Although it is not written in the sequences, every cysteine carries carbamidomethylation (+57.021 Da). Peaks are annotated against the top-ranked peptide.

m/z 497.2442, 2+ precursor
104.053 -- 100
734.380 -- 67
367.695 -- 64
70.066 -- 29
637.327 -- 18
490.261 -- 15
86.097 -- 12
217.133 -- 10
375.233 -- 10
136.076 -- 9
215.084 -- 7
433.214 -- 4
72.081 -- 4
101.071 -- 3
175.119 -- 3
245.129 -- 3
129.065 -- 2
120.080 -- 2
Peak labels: {"y1": 175.12, "y3": 375.23, "y4": 490.26, "y5": 637.33, "y6": 734.38, "y6^2+": 367.70, "y7^2+": 433.21, "b2": 129.07, "a2": 101.07, "int PF-CO": 217.13, "int PF": 245.13, "P immonium": 70.07, "L/I immonium": 86.10, "M immonium": 104.05, "F immonium": 120.08}
Peptide call: GAMPFDLSR - 0.99
Modifications: none
Elemental formula: C43H68N12O13S
Calculated mass: 992.4750 Da
Bonds covered: 6 of 8
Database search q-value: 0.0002
Protein match: Glutathione S-transferase family protein (PP_1347, Q88N68)
Residues: 111-119
Organism: Pseudomonas putida
Observed mass: 992.474 Da
Order taken from the database: G1-A2, L7-S8

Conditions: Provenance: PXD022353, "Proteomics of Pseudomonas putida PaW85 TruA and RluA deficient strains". In terms of species, the sample is from Pseudomonas putida KT2440. Sample conditions: strain: PaW85 (KT2440 isogenic); material: whole cells; genotype: wild type; medium: M9 glucose + casamino acids; time: mid-log phase. For digestion, trypsin was used. Mass spectrometer: LTQ Orbitrap XL.